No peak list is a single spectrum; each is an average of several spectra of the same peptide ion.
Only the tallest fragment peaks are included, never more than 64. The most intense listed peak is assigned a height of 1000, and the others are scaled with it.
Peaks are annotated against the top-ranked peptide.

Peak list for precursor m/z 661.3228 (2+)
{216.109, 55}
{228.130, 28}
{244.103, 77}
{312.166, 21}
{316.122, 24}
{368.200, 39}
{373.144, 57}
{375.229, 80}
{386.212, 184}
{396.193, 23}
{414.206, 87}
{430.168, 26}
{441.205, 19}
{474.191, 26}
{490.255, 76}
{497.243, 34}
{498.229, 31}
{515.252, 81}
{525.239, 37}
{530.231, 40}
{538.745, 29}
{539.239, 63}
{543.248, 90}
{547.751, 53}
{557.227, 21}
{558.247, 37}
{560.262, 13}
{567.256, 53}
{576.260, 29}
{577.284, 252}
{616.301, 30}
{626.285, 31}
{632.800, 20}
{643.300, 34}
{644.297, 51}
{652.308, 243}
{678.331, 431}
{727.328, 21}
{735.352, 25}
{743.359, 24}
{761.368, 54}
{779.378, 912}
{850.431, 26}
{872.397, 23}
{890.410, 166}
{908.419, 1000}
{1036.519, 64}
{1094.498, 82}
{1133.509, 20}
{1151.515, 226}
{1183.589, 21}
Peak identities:
m/z 216.109: internal-GW-CO
m/z 228.130: b_3
m/z 244.103: internal-GW
m/z 316.122: internal-WE
m/z 373.144: internal-GWE
m/z 375.229: y_3
m/z 386.212: a_4
m/z 396.193: b_4-H2O
m/z 414.206: b_4
m/z 474.191: internal-GWET
m/z 490.255: y_4
m/z 515.252: a_5
m/z 525.239: b_5-H2O
m/z 538.745: y_9-H2O^2
m/z 539.239: y_9-NH3^2
m/z 543.248: b_5
m/z 547.751: y_9^2
m/z 560.262: y_5-NH3
m/z 567.256: y_10-H2O^2
m/z 576.260: y_10^2
m/z 577.284: y_5
m/z 616.301: a_6
m/z 626.285: b_6-H2O
m/z 632.800: y_11^2
m/z 644.297: b_6
m/z 652.308: parent-H2O^2
m/z 678.331: y_6
m/z 727.328: b_7-H2O
m/z 761.368: y_7-H2O
m/z 779.378: y_7
m/z 890.410: y_8-H2O
m/z 908.419: y_8
m/z 1094.498: y_9
m/z 1133.509: y_10-H2O
m/z 1151.515: y_10
Candidate sequences:
- GLGWETTSDSLR (99%)
PTMs: none | Order taken from the database: S10-R12

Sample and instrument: This one is from Zea mays. MS/MS fragmentation: CID.